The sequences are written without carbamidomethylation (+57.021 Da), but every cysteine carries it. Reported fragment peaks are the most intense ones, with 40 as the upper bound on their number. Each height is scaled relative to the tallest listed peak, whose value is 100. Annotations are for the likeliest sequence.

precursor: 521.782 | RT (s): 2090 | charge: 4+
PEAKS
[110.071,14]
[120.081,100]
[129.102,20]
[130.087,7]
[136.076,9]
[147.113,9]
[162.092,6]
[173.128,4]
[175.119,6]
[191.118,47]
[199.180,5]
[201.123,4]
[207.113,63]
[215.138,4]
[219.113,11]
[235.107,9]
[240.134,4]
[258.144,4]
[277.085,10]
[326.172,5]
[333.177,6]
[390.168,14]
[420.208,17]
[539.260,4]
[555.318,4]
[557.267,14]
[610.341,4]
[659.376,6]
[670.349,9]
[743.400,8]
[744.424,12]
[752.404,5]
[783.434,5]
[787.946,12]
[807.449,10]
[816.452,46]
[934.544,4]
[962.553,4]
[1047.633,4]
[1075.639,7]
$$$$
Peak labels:
147.11	y1 +K
333.18	y3 +GE
420.21	y4 +S
557.27	y5 +H
670.35	y6 +I
783.43	y7 +I
659.38	y11^2
744.42	y13^2 +GL
787.95	y14^2 +S
816.45	y15^2 +G
219.11	b2 +AF
129.10	y1-H2O
130.09	y1-NH3
258.14	y2-H2O
539.26	y5-H2O
807.45	y15-H2O^2
191.12	a2
207.11	internal FS-CO
235.11	internal FS
110.07	imm(H)
120.08	imm(F)
Possible sequences:
1. AFSFGSGLIRHQIIHSGEK: 99%
PTMs: none; Molecular formula: C94H146N28O26; Monoisotopic mass: 2083.0963 Da; Share of listed intensity explained: 80%; Bond coverage: 11 of 18; Measured neutral mass: 2083.099 Da; Order taken from the database: A1-F2, S3-F4, G7-L8, I9-Q12, G17-E18

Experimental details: Conditions of this sample: run type: standard. Fragmented by HCD. Sample: chemically synthesised peptides.